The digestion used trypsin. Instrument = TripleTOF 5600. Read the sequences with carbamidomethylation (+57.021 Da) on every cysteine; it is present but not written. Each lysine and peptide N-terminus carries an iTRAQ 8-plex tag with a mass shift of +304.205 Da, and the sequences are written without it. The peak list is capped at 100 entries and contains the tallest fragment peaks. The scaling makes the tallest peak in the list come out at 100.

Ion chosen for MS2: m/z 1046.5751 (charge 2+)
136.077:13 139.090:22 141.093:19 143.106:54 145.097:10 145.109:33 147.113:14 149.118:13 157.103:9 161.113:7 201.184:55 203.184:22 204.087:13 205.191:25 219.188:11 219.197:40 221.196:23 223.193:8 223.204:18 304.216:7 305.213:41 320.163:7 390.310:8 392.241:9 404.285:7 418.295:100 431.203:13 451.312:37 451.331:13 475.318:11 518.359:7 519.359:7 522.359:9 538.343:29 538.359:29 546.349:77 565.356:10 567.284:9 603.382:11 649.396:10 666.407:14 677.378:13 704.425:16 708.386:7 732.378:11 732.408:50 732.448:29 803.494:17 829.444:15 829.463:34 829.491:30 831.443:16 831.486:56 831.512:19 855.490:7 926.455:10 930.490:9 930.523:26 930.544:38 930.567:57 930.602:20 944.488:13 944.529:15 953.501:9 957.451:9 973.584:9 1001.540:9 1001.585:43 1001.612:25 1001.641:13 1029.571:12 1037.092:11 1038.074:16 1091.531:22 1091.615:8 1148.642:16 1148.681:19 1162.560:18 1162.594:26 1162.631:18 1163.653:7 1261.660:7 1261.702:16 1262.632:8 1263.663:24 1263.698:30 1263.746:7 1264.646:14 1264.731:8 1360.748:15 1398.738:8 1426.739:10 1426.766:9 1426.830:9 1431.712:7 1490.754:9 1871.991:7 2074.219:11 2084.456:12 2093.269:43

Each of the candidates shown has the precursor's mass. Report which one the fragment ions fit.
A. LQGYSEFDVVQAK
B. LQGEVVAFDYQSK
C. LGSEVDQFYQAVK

B, that is, LQGEVVAFDYQSK. For the b and y ions, the match counts are 5 for A, 18 for B and 3 for C.

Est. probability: 99%
Assignments:
451.31  y1
538.34  y2
666.41  y3
829.46  y4
944.49  y5
1162.59  y7
1261.66  y8
1360.75  y9
418.30  b1
546.35  b2
603.38  b3
732.41  b4
831.49  b5
930.57  b6
1001.59  b7
1148.68  b8
1263.70  b9
1426.74  b10
518.36  a2
973.58  a7
1398.74  a10
1038.07  precursor-NH3²⁺
136.08  imm. Y